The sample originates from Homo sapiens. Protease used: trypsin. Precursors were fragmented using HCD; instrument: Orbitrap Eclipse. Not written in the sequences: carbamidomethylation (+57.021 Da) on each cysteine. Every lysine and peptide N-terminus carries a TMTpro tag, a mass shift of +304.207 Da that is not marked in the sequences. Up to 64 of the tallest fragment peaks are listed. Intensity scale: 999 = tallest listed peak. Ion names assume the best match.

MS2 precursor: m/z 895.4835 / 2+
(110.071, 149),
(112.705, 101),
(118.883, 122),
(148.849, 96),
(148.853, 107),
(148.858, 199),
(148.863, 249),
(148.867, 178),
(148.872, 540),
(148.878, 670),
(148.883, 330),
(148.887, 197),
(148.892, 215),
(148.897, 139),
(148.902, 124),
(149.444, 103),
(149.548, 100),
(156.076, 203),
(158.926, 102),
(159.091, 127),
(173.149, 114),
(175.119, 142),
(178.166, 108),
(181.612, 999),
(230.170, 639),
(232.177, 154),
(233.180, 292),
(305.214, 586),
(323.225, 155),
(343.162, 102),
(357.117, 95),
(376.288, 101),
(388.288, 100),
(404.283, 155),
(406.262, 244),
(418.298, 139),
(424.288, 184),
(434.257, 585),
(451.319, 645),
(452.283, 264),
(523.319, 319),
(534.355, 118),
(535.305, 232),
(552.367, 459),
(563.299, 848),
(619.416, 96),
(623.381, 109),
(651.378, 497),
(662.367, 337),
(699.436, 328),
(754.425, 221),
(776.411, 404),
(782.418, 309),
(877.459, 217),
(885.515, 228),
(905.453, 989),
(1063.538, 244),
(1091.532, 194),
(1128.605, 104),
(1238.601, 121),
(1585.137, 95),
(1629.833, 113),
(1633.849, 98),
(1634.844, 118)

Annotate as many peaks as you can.
451.319 y1 | 552.367 y2 | 699.436 y3 | 885.515 y4 | 1128.605 y6 | 434.257 b1 | 563.299 b2 | 662.367 b3 | 776.411 b4 | 905.453 b5 | 1091.532 b6 | 1238.601 b7 | 534.355 y2-H2O | 406.262 a1 | 535.305 a2 | 877.459 a5 | 1063.538 a6 | 343.162 int(EVN) | 159.091 imm(W) | 305.214 whole tag

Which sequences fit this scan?
EEVNEWFTK, probability 0.99

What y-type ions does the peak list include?
y1, y2, y3, y4 and y6.

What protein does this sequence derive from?
mRNA turnover protein 4 homolog (MRTO4, Q9UKD2), residues 110 to 118.

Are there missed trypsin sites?
None were missed.